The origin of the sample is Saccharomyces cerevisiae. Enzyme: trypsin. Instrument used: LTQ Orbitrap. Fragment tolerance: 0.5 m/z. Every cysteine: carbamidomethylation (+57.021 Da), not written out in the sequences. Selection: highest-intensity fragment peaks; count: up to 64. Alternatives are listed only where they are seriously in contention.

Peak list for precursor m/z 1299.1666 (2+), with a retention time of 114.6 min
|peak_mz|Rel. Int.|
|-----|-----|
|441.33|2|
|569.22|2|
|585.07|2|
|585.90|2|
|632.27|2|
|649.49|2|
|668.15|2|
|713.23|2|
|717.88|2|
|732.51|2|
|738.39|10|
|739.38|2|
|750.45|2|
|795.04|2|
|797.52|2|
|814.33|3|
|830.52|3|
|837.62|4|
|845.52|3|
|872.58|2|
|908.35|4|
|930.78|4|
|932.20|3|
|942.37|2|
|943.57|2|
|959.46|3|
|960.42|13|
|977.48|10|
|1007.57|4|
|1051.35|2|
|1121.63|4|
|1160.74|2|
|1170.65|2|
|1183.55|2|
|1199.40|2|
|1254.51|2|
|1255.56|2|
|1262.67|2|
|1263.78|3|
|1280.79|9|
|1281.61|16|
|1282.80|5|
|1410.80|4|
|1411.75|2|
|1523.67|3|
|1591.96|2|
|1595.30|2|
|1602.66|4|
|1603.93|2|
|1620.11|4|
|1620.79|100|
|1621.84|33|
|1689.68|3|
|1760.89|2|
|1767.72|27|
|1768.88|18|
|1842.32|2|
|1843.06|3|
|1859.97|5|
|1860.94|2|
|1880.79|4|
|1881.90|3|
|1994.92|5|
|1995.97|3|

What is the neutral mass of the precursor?
The calculation (m/z − 1.00728) × 2 returns 2596.319 Da.

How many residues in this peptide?
Length: 22 residues.

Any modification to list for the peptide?
None.

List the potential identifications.
YPITQNLFPLECNVAVYESVLK - 0.99

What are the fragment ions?
738.39: y6, 837.62: y7, 908.35: y8, 1007.57: y9, 1121.63: y10, 1281.61: y11, 1410.80: y12, 1523.67: y13, 1620.79: y14, 1767.72: y15, 1880.79: y16, 830.52: b7, 977.48: b8, 1689.68: b14, 1760.89: b15, 1859.97: b16, 1263.78: y11-H2O, 632.27: y11-H2O^2, 1602.66: y14-H2O, 959.46: b8-H2O, 960.42: b8-NH3, 1843.06: b16-NH3, 739.38: y6 isotope, 1282.80: y11 isotope, 1411.75: y12 isotope, 1621.84: y14 isotope, 1768.88: y15 isotope, 1860.94: b16 isotope, 1881.90: y16 isotope

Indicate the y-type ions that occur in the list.
y6, y7, y8, y9, y10, y11, y12, y13, y14, y15 and y16.